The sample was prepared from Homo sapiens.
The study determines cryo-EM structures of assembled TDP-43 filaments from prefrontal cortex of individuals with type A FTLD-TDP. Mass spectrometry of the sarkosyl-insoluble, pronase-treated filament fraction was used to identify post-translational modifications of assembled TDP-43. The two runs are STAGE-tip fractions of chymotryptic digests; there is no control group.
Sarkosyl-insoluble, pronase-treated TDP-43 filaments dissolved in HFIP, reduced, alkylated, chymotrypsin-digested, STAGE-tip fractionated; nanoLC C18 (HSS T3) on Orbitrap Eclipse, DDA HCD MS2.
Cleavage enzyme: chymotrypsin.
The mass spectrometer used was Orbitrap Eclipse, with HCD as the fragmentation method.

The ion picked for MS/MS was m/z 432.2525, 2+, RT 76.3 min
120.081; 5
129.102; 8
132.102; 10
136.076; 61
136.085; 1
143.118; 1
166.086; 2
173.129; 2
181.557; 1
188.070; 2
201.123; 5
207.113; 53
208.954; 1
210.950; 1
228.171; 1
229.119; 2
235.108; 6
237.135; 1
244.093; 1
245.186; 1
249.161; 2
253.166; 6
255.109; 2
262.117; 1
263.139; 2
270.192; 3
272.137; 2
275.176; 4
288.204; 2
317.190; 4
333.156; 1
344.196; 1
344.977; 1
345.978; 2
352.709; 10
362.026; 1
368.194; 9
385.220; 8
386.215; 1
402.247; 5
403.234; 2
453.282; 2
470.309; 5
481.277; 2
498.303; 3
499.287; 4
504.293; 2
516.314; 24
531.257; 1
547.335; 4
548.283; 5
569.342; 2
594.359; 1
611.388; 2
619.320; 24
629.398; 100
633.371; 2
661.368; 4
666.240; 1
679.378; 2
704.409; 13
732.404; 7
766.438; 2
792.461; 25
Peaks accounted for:
132.102 y1 +L
245.186 y2 +L
516.314 y4 +RD
629.398 y5 +L
792.461 y6 +Y
235.108 b2 +AY
504.293 b4 +LR
619.320 b5 +D
732.404 b6 +L
498.303 y4-H2O
499.287 y4-NH3
611.388 y5-H2O
207.113 a2
704.409 a6
201.123 internal-DL-CO
229.119 internal-DL
270.192 internal-LR
272.137 internal-RD
385.220 internal-LRD
548.283 internal-YLRD
136.076 imm Y
Top hit: AYLRDLL
Confidence: 99%
Modified residues: none; Calculated mass: 862.4913 Da; Error: -0.9 ppm; Bonds covered: 6 of 6; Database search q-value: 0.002; Protein: Septin-9 (SEPTIN9, Q9UHD8); Protein positions: 534-540; Observed mass: 862.490 Da